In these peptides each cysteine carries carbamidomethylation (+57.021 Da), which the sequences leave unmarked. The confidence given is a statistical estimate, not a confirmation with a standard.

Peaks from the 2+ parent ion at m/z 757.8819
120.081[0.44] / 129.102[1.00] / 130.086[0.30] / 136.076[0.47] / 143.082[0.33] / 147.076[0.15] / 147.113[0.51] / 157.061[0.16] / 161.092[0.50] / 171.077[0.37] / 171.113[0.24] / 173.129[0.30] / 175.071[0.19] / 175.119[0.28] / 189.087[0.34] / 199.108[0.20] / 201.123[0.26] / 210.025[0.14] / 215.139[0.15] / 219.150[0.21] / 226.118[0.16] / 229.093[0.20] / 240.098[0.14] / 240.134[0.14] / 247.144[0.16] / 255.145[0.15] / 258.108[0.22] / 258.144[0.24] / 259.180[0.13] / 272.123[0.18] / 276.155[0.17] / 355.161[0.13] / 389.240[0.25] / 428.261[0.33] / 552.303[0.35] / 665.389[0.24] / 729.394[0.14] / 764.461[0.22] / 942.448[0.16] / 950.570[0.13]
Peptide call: TSSSDSSVVLYLEK [near certain]
Mods: none
Molecular formula: C65H107N15O26
Precursor mass error: -1.3 ppm
Bond coverage: 7 of 13
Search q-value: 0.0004
Observed mass: 1513.749 Da
Matched peaks:
120.081[0.44] ? / 129.102[1.00] y(1)-H2O / 130.086[0.30] y(1)-NH3 / 136.076[0.47] imm(Y) / 143.082[0.33] ? / 147.076[0.15] internal-SS-CO / 147.113[0.51] y(1) / 157.061[0.16] internal-SS-H2O / 161.092[0.50] a(2) / 171.077[0.37] b(2)-H2O / 171.113[0.24] ? / 173.129[0.30] ? / 175.071[0.19] internal-SS / 175.119[0.28] ? / 189.087[0.34] b(2) / 199.108[0.20] ? / 201.123[0.26] ? / 210.025[0.14] ? / 215.139[0.15] ? / 219.150[0.21] ? / 226.118[0.16] ? / 229.093[0.20] ? / 240.098[0.14] ? / 240.134[0.14] ? / 247.144[0.16] ? / 255.145[0.15] ? / 258.108[0.22] b(3)-H2O / 258.144[0.24] y(2)-H2O / 259.180[0.13] ? / 272.123[0.18] ? / 276.155[0.17] y(2) / 355.161[0.13] ? / 389.240[0.25] y(3) / 428.261[0.33] ? / 552.303[0.35] y(4) / 665.389[0.24] y(5) / 729.394[0.14] ? / 764.461[0.22] y(6) / 942.448[0.16] ? / 950.570[0.13] ?

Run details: Digested with trypsin. Instrument of acquisition: Q Exactive.